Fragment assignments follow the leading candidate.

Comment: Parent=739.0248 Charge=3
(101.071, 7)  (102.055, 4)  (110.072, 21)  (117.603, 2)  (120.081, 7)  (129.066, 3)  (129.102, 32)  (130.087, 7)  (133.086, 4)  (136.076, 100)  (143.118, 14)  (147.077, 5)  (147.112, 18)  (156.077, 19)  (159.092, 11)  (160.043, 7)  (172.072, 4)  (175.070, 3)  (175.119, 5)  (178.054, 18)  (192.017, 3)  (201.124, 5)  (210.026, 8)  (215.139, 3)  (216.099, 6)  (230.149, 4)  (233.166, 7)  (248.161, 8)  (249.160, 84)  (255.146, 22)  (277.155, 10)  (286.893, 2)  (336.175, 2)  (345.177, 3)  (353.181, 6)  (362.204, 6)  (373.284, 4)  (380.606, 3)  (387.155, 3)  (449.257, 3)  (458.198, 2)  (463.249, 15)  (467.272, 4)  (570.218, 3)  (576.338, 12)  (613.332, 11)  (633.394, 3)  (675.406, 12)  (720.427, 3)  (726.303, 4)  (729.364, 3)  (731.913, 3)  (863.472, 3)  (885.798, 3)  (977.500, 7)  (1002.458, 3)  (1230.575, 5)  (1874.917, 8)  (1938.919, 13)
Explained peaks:
147.112,y1 +K
248.161,y2 +T
362.204,y3 +N
463.249,y4 +T
576.338,y5 +I
675.406,y6 +V
1938.919,y17
277.155,b2 +YI
1002.458,b9
1230.575,b11 +LD
129.102,y1-H2O
130.087,y1-NH3
230.149,y2-H2O
345.177,y3-NH3
1874.917,y17-CH4SO
249.160,a2
215.139,int. IT
216.099,int. TN
102.055,imm E
110.072,imm H
136.076,imm Y
Likeliest peptide: YITESDHGVLDYM[Oxidation]VITNTK
Confidence: confident, 99%
Elemental formula: C97H151N23O34S
Theoretical neutral mass: 2214.0515 Da
Precursor mass error: +0.5 ppm
Explained intensity: 62%
Bond coverage: 9 of 18
Order not shown by the fragments: Y1-I2, T3-V9, L10-D11, Y12-M13

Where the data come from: Protein digestion was performed with trypsin. These spectra were measured on Orbitrap Fusion. Multiply charged fragments may be listed at their singly charged m/z, since the data were charge-deconvoluted.